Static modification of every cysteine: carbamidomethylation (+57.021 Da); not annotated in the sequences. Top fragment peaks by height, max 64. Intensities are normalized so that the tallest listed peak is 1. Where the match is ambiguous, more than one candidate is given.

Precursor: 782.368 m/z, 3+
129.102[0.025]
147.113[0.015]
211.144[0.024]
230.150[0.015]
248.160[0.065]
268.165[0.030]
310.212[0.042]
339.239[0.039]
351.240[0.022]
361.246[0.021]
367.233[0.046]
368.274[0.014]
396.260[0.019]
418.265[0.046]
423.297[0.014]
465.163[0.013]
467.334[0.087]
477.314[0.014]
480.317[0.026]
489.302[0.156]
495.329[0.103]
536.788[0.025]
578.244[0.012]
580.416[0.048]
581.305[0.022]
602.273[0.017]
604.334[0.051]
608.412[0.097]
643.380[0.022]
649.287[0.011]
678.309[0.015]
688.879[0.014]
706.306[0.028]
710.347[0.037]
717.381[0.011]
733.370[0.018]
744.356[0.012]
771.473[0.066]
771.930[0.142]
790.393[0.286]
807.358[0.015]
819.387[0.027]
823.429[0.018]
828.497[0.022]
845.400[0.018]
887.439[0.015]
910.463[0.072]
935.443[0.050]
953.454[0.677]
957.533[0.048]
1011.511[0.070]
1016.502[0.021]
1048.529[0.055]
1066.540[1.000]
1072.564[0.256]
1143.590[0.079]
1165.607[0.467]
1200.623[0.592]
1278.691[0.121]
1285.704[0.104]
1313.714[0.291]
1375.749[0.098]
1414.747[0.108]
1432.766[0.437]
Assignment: AGGEKDSVTKDDMTSLEGYVSR (prob. 0.90)
Modified residues: none
Calculated mass: 2344.0853 Da
Bonds covered: 8 of 21
Protein match: Heat shock protein 90 (PPAR00522_LOCUS21961, A0A7S0YTP6)
Measured neutral mass: 2344.082 Da
Order not shown by the fragments: A1-V8, K10-D12, G18-R22
Interpreted peaks: 910.463 y8 | 1011.511 y9 | 710.347 y6 | 581.305 y5 | 823.429 y7 | 845.400 b9 | 602.273 b12++ | 744.356 b8

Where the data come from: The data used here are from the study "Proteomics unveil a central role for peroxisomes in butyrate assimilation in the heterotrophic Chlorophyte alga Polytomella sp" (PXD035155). Sample organism: Polytomella sp. SAG 198.80. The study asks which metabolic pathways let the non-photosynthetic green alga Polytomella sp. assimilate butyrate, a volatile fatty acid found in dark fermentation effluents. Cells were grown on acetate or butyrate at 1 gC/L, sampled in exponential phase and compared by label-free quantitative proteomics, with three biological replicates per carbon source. Recorded for this sample: strain: SAG 198.80; material: cells; medium: HBP medium with butyrate (1 gC/L); time: exponential growth phase. Enzyme: trypsin. Measurements were performed with Q Exactive HF as the instrument.